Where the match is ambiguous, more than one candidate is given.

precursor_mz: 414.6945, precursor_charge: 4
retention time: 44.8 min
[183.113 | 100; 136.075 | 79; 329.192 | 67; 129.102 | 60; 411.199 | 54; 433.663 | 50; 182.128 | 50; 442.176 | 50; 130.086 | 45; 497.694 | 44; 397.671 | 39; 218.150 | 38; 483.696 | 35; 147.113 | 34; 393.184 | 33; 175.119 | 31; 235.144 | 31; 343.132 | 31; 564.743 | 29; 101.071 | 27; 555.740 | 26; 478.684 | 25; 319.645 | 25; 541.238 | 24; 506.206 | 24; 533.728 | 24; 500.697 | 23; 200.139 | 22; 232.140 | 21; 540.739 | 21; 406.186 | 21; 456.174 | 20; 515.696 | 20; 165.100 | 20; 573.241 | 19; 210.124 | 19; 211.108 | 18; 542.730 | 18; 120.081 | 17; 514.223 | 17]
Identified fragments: 147.113: y1 +K, 218.150: y2 +A, 456.174: y4 +AE[+37.9469], 406.186: y7^2 +QVQ, 514.223: y9^2 +TD, 564.743: y10^2 +T, 129.102: y1-H2O, 130.086: y1-NH3, 397.671: y7-NH3^2, 555.740: y10-H2O^2, 210.124: b2-H2O, 211.108: b2-NH3, 411.199: b5-H2O, 101.071: a1, 200.139: a2
Possible identities:
1) QVGSGVTTDQVQAEAK with a calcium ion in place of two protons (+37.947 Da) (unlocalised) | 0.40

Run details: Organisms in this study: Mycobacterium tuberculosis and Homo sapiens. The peptides result from digestion with trypsin. MS/MS on Q Exactive, fragmentation by HCD.